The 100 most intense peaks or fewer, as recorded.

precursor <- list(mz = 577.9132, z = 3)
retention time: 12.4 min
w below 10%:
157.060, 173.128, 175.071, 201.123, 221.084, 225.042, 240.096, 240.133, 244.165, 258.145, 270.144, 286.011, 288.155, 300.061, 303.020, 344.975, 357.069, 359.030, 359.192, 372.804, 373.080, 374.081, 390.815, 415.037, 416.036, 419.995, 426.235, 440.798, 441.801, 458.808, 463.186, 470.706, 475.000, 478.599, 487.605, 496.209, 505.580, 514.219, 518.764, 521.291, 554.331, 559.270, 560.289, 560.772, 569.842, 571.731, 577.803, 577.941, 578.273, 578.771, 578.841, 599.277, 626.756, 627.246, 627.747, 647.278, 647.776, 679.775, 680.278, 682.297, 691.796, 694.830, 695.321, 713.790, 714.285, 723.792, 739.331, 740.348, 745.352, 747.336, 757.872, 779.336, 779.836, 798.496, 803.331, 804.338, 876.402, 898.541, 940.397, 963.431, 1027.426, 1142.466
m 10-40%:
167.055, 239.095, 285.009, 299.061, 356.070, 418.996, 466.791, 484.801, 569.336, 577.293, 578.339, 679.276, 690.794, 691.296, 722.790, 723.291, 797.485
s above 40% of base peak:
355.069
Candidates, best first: {"SSLSSQDSHGM[Oxidation]YSSSR": "99%"}
Calculated monoisotopic mass: 1730.7166 Da
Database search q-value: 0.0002
Neutral mass: 1730.718 Da
Fragment matches: 157.06: b(2)-H2O | 175.07: b(2) | 270.14: b(3)-H2O | 288.16: b(3) | 470.71: y(8)^2+ | 514.22: y(9)^2+ | 571.73: y(10)^2+ | 599.28: y(5) | 626.76: y(11)-H2O^2+ | 627.25: y(11)-NH3^2+ | 627.75: y(11)-NH3^2+ isotope | 647.28: y(12)-CH4SO^2+ | 647.78: y(12)-CH4SO^2+ isotope | 679.28: y(12)^2+ | 679.78: y(12)^2+ isotope | 680.28: y(12)^2+ 2nd isotope | 690.79: y(13)-CH4SO^2+ | 691.30: y(13)-CH4SO^2+ isotope | 691.80: y(13)-CH4SO^2+ 2nd isotope | 713.79: y(13)-H2O^2+ | 714.29: y(13)-NH3^2+ | 722.79: y(13)^2+ | 723.29: y(13)^2+ isotope | 723.79: y(13)^2+ 2nd isotope | 747.34: y(14)-CH4SO^2+ | 779.34: y(14)^2+ | 779.84: y(14)^2+ isotope | 803.33: y(7) | 804.34: y(7) isotope | 940.40: y(8) | 963.43: y(9)-CH4SO | 1027.43: y(9) | 1142.47: y(10)

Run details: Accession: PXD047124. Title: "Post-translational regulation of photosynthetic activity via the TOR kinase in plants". This one is from Nicotiana benthamiana. Agroinfiltrated leaves; biotin-labelled proteins enriched on streptavidin beads, or GFP-fusions immunoprecipitated with anti-GFP nanobody beads; on-bead or S-trap trypsin digestion; C18 nanoLC, Q Exactive Plus positive mode, top-10 DDA. Conditions of this sample: material: leaf; treatment: AZD-8055 (TOR inhibitor); dose: 10 µM. Enzyme used for proteolysis: trypsin. Fragmented using HCD.